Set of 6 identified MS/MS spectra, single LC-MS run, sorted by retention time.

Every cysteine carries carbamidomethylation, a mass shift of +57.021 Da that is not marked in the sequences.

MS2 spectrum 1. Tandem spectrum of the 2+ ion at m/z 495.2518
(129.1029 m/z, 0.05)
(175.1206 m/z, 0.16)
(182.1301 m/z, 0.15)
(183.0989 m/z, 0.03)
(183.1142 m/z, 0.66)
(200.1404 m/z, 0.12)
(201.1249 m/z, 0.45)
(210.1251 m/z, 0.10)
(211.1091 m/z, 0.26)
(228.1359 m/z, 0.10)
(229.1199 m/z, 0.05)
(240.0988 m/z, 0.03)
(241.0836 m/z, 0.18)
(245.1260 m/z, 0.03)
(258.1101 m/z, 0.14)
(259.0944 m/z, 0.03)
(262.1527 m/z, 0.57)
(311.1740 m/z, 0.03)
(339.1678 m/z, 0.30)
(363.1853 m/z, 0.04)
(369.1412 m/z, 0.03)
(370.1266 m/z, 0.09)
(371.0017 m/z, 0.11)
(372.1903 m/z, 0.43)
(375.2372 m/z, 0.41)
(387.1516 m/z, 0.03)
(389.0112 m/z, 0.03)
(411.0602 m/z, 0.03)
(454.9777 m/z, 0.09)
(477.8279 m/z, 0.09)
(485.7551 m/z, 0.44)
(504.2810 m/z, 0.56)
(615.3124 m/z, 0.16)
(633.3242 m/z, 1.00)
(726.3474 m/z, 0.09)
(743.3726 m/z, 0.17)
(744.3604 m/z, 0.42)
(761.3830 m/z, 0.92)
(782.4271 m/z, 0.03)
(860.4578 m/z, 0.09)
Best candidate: Q(+0.98)VQEEISR
Confidence in the match: secure
Alternatives: n/a
PTMs: deamidation on Q1
Species: Homo sapiens
Identified fragments: y1 = 175.1206 | internal VQ-CO = 200.1404 | a2 = 201.1249 | b2-H2O = 211.1091 | internal VQ = 228.1359 | b2 = 229.1199 | internal QE-H2O = 240.0988 | internal EE-H2O = 241.0836 | y2-NH3 = 245.1260 | internal QE = 258.1101 | internal EE = 259.0944 | y2 = 262.1527 | b3-H2O = 339.1678 | internal QEE-H2O = 369.1412 | y6-H2O++ = 372.1903 | y3 = 375.2372 | internal QEE = 387.1516 | y4 = 504.2810 | y5-H2O = 615.3124 | y5 = 633.3242 | y6-H2O = 743.3726 | y6-NH3 = 744.3604 | y6 = 761.3830 | y7 = 860.4578

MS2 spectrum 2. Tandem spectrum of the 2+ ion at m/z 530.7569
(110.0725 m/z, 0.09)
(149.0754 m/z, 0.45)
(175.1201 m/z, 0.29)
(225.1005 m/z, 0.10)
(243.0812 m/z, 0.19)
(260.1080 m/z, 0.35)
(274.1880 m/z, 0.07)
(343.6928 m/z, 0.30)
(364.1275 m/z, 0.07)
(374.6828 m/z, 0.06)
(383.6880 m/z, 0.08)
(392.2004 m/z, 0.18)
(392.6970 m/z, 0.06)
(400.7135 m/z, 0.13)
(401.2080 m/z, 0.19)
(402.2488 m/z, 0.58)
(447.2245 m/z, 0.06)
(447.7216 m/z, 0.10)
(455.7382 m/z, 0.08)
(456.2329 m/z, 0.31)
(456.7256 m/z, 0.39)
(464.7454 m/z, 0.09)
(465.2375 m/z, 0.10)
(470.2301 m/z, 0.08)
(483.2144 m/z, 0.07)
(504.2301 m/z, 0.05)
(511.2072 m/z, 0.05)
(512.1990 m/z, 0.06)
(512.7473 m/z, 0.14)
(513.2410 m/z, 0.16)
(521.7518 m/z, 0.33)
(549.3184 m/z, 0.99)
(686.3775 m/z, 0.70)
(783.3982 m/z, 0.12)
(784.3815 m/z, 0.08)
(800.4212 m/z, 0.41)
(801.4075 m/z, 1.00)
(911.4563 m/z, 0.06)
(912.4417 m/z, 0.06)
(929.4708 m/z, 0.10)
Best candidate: MQN(+0.98)HFGAVR
Confidence in the match: secure
Alternatives: n/a
PTMs: deamidation on N3
Species: Homo sapiens
Identified fragments: imm. H = 110.0725 | y1 = 175.1201 | b2-NH3 = 243.0812 | b2 = 260.1080 | y2 = 274.1880 | y6++ = 343.6928 | y7-NH3++ = 392.6970 | y7++ = 401.2080 | y4 = 402.2488 | y8-NH3++ = 456.7256 | y8++ = 465.2375 | b4 = 512.1990 | precursor-H2O++ = 521.7518 | y5 = 549.3184 | y6 = 686.3775 | y7-NH3 = 784.3815 | y7 = 801.4075 | y8-NH3 = 912.4417 | y8 = 929.4708

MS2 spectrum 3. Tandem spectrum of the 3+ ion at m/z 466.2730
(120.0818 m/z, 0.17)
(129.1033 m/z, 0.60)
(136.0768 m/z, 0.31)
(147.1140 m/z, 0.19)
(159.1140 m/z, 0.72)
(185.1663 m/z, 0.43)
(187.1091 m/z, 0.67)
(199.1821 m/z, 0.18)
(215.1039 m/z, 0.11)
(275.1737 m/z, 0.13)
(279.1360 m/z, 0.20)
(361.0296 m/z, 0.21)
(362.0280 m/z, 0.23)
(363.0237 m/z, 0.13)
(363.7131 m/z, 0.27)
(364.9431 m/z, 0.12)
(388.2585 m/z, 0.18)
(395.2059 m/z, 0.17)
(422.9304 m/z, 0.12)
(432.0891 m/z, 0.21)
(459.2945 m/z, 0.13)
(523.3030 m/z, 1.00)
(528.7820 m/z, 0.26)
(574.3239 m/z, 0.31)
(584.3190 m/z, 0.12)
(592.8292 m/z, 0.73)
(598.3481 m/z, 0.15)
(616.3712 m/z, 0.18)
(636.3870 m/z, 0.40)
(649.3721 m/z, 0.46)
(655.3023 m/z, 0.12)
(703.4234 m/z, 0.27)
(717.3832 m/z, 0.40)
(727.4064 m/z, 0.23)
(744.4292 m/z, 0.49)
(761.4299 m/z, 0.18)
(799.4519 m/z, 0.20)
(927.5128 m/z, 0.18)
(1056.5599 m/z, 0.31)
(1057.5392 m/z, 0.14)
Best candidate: VLKEQYLGYRK
Confidence in the match: secure
Alternatives: n/a
PTMs: none
Species: Homo sapiens
Identified fragments: y1-H2O = 129.1033 | imm. Y = 136.0768 | y1 = 147.1140 | a2 = 185.1663 | y4 = 523.3030 | y8++ = 528.7820 | y9-NH3++ = 584.3190 | y9++ = 592.8292 | y5 = 636.3870 | y10++ = 649.3721 | b6 = 761.4299 | y6 = 799.4519 | y7 = 927.5128 | y8 = 1056.5599

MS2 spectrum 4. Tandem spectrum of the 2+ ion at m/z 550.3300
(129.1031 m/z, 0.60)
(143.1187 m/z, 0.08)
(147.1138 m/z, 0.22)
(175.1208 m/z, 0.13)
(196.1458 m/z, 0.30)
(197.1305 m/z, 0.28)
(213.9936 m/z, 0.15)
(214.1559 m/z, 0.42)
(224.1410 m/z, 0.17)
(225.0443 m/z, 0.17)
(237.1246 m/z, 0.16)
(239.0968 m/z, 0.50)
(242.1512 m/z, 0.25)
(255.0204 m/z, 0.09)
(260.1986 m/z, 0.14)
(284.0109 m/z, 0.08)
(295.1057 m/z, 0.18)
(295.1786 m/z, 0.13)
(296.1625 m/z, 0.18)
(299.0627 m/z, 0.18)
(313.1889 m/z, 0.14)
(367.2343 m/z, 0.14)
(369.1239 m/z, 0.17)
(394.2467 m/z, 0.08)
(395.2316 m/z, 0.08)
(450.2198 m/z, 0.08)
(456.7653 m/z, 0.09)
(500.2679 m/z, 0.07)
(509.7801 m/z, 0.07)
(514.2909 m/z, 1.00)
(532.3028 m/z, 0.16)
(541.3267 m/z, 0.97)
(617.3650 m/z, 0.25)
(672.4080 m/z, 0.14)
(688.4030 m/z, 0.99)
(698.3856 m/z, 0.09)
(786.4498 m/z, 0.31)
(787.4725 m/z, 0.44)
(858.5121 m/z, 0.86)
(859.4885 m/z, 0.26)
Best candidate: QLAVAQQTLK
Confidence in the match: secure
Alternatives: n/a
PTMs: none
Species: Homo sapiens
Identified fragments: y1-H2O = 129.1031 | y1 = 147.1138 | a2 = 214.1559 | b2-H2O = 224.1410 | b2 = 242.1512 | y2 = 260.1986 | b3-H2O = 295.1786 | b3-NH3 = 296.1625 | b3 = 313.1889 | b4-H2O = 394.2467 | b4-NH3 = 395.2316 | precursor-H2O++ = 541.3267 | y5 = 617.3650 | y6 = 688.4030 | y7 = 787.4725 | y8 = 858.5121

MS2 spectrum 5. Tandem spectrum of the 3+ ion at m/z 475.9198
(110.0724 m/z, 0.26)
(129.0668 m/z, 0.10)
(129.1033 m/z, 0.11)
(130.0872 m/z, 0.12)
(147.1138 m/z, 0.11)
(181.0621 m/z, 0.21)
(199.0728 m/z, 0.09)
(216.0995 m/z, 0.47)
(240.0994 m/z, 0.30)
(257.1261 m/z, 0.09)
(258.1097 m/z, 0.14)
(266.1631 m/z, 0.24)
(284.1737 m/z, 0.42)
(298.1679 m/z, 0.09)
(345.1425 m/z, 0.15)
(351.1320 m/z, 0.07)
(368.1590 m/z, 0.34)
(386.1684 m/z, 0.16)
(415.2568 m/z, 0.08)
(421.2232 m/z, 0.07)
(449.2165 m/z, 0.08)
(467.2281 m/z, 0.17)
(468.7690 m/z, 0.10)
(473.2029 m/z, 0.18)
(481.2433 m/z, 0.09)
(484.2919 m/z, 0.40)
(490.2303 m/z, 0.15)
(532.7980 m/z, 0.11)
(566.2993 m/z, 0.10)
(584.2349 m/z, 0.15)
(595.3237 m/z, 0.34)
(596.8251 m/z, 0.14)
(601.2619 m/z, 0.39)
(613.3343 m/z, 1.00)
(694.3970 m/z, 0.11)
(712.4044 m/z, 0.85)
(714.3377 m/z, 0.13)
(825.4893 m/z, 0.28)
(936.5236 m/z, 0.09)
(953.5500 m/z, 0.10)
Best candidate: SQQ(+0.98)QQLVESLHK
Confidence in the match: probable
Alternatives: n/a
PTMs: deamidation on Q3
Species: Homo sapiens
Identified fragments: imm. H = 110.0724 | y1-H2O = 129.1033 | y1-NH3 = 130.0872 | y1 = 147.1138 | b2-NH3 = 199.0728 | b2 = 216.0995 | internal QQ = 257.1261 | internal QQ(+0.98) = 258.1097 | y2-H2O = 266.1631 | y2 = 284.1737 | y5-H2O++ = 298.1679 | b3 = 345.1425 | internal QQ(+0.98)Q = 386.1684 | internal ESLH = 467.2281 | y8-NH3++ = 468.7690 | b4 = 473.2029 | y4 = 484.2919 | y9-NH3++ = 532.7980 | b5-NH3 = 584.2349 | y5-H2O = 595.3237 | y10-H2O++ = 596.8251 | b5 = 601.2619 | y5 = 613.3343 | y6-H2O = 694.3970 | y6 = 712.4044 | y7 = 825.4893 | y8-NH3 = 936.5236 | y8 = 953.5500

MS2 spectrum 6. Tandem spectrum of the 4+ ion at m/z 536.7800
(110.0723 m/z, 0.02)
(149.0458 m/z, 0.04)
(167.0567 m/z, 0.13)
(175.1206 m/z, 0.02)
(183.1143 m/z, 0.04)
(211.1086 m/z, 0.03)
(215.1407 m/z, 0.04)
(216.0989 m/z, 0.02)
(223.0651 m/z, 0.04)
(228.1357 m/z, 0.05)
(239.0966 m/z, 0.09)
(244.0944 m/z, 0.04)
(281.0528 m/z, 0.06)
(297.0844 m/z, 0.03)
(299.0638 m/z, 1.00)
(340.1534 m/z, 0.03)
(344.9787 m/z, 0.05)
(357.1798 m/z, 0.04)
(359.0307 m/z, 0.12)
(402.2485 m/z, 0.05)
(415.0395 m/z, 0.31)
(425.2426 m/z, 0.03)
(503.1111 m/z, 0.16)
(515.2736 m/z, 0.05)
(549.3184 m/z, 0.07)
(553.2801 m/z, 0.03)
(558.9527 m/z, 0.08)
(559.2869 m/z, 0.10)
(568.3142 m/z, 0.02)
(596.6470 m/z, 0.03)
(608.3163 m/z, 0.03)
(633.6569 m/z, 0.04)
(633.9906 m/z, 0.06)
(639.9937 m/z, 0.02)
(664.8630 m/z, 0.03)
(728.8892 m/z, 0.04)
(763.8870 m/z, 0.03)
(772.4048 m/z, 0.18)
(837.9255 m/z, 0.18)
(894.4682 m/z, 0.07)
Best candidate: LNELMSQIRMQNHFGAVR
Confidence in the match: secure
Alternatives: n/a
PTMs: none
Species: Homo sapiens
Identified fragments: imm. H = 110.0723 | y1 = 175.1206 | b2-NH3 = 211.1086 | b2 = 228.1357 | b3-NH3 = 340.1534 | b3 = 357.1798 | y4 = 402.2485 | y13+++ = 515.2736 | y5 = 549.3184 | y14+++ = 558.9527 | y14+++ iso1 = 559.2869 | y15+++ = 596.6470 | y10++ = 608.3163 | y11++ = 664.8630 | y12++ = 728.8892 | y13-NH3++ = 763.8870 | y13++ = 772.4048 | y14++ = 837.9255 | y15++ = 894.4682

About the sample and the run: This one is from Homo sapiens. Digestion enzyme: trypsin. The data were collected using HCD fragmentation.